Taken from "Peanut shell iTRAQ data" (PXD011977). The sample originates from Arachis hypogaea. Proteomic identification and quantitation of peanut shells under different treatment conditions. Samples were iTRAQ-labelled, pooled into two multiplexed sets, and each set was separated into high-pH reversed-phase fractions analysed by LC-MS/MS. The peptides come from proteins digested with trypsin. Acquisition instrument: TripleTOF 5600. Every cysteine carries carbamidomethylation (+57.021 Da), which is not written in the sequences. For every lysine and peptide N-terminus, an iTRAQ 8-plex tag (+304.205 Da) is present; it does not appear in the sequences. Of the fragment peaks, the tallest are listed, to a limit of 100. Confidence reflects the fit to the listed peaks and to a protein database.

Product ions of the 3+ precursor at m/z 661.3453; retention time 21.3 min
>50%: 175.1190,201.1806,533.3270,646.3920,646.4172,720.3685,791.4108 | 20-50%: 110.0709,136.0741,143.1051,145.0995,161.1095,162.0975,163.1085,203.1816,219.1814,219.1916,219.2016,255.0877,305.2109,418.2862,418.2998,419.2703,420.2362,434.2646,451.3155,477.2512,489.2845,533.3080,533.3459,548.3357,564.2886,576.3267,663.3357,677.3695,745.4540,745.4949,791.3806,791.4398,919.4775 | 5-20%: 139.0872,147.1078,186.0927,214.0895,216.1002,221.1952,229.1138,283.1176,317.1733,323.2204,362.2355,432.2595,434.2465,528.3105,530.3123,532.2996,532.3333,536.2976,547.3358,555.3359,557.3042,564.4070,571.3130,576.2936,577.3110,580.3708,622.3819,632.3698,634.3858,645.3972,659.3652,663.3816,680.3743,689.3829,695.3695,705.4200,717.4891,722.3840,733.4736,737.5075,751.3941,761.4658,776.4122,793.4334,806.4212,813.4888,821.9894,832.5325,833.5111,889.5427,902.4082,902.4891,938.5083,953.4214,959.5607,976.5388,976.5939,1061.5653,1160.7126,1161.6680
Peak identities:
  175.1190 y(1) +R
  432.2595 y(4) +GSL
  489.2845 y(5) +G
  663.3357 y(7) +SS
  720.3685 y(8) +G
  791.4108 y(9) +A
  919.4775 y(10) +Q
  418.2998 b(1) +L
  533.3270 b(2) +D
  646.4172 b(3) +L
  745.4949 b(4) +V
  889.5427 b(6) +SG
  717.4891 a(4)
  216.1002 AGS internal
Top hit: LDLVSGSSQAGSSGGSLR, 99%
Theoretical neutral mass: 1981.0383 Da
Matched intensity: 25%
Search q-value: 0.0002
Order taken from the database: S5-G6, G15-L17